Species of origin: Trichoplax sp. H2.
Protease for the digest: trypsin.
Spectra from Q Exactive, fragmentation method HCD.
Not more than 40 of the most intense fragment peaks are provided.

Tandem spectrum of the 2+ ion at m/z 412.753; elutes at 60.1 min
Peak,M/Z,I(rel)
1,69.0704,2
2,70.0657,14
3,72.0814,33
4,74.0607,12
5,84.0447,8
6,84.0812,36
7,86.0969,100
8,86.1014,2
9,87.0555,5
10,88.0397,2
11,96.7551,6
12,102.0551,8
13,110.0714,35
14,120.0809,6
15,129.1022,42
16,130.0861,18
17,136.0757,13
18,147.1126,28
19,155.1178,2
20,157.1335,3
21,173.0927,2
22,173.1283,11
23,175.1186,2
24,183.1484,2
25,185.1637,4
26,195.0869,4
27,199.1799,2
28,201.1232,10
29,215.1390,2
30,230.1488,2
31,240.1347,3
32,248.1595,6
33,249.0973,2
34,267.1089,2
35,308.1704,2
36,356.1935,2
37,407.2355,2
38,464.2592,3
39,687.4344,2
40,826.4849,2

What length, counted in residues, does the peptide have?
8 residues in total.

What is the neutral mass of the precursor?
Taking the proton mass 1.00728 off the m/z and then multiplying by 2 gives 823.491 Da.

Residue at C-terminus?
Lysine, K.

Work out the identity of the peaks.
72.0814: imm(V), 74.0607: imm(T), 84.0812: imm(K-NH3), 86.0969: imm(L/I), 110.0714: imm(H), 129.1022: y1-H2O, 130.0861: y1-NH3, 147.1126: y1, 195.0869: b2, 201.1232: y4-NH3++, 215.1390: internal LT, 230.1488: y2-H2O, 248.1595: y2, 308.1704: b3, 407.2355: b4, 464.2592: b5, 687.4344: y7

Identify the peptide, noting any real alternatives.
#1 HGLVGLTK	0.99

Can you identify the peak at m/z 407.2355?
Ion: b4. m/z: 407.2355. Corresponds to the first 4 residues (HGLV), charge 1+.

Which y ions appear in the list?
y1, y2 and y7.

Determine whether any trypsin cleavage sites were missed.
No missed cleavages.